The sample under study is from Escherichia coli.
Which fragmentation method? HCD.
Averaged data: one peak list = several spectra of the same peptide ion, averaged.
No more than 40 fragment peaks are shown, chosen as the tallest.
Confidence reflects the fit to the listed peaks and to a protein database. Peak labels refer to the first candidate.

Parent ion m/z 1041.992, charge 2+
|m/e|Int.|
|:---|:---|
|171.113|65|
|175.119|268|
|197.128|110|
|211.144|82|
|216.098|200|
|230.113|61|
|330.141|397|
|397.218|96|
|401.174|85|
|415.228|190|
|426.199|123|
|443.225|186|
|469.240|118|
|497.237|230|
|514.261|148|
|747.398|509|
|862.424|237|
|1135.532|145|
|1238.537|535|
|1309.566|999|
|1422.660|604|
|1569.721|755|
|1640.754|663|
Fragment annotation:
175.119,y(1)
747.398,y(7)
862.424,y(8)
1135.532,y(11)
1238.537,y(12)
1309.566,y(13)
1422.660,y(14)
1569.721,y(15)
1640.754,y(16)
216.098,b(3)
330.141,b(4)
443.225,b(5)
514.261,b(6)
426.199,b(5)-NH3
497.237,b(6)-NH3
415.228,a(5)
171.113,internal-IG
Match: SGANIAFIACTGDDSIGESVR
Chance of being right: 0.99
Calculated monoisotopic mass: 2081.9688 Da | Matched intensity: 92% | Backbone bonds with an ion: 11 of 20 | Protein's organism: Escherichia coli | Order not fixed by the main ion series: S1-A3, T11-D13, S15-V20